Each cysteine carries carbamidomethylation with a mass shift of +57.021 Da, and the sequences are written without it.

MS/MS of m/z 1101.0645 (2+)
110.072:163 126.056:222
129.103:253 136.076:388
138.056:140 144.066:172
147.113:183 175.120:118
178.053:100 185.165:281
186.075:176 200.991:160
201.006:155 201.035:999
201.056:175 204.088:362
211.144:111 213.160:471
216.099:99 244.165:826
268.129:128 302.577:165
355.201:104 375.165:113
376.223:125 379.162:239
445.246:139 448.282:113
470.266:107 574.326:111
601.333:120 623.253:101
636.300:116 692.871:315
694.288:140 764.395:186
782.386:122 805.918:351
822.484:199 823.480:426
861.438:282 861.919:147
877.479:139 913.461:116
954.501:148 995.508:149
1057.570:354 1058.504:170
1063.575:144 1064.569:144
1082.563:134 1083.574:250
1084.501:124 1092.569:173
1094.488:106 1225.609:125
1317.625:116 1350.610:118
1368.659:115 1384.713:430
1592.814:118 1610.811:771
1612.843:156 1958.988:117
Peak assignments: 147.11 -> y(1)+ +K, 244.17 -> y(2)+ +P, 601.33 -> y(5)+ +QTQ, 764.40 -> y(6)+ +Y, 877.48 -> y(7)+ +I, 1063.58 -> y(9)+ +SV, 1384.71 -> y(12)+ +PSH, 692.87 -> y(12)++, 1610.81 -> y(14)+ +PE, 805.92 -> y(14)++, 913.46 -> y(16)++ +SQ, 213.16 -> b(2)+ +LV, 376.22 -> b(3)+ +Y, 129.10 -> y(1)-H2O+, 355.20 -> y(3)-NH3+, 1592.81 -> y(14)-H2O+, 861.44 -> y(15)-NH3++, 445.25 -> b(4)-H2O+, 185.17 -> a(2)+, 1092.57 -> p-NH3++, 216.10 -> internal SQ, 379.16 -> internal YSQ, 110.07 -> imm. H, 136.08 -> imm. Y, 1064.57 -> y(9)+ M+1
Candidates:
- LVYSQPEPSHSVIYQTQPK | very strong
Modified residues: none
Theoretical neutral mass: 2200.1164 Da
Share of listed intensity explained: 48%
Cleavages seen: 10 of 18
Protein match: Spermatophorin SP23 (SP23, Q27022)
Organism: Tenebrio molitor
Precursor neutral mass: 2200.114 Da
Residues whose order the peaks leave open: L1-V2, S4-Q5, P6-E7, P8-H10, S11-V12, Q15-Q17

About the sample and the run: Organism: Tenebrio molitor. Digestion protease: trypsin. The instrument in this experiment was Q Exactive HF; ions were fragmented by HCD.